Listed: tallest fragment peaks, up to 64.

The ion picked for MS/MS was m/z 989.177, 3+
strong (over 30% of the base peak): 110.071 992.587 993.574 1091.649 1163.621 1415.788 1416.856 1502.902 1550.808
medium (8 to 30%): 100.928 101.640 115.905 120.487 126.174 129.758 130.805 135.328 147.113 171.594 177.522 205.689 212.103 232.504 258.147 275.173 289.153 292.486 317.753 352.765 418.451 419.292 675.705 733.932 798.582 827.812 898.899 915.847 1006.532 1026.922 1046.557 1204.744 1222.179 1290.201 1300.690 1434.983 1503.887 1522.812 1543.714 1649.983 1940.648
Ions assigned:
y1 +K: 147.11
y2 +Q: 275.17
y13: 1415.79
y2-NH3: 258.15
imm H: 110.07
Best candidate: [Acetyl]-DSAYNTRTIVHYSPNLVFSGIEAIQK - 45%

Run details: Species: Homo sapiens. Proteolytic enzyme: trypsin. Fragmentation: HCD.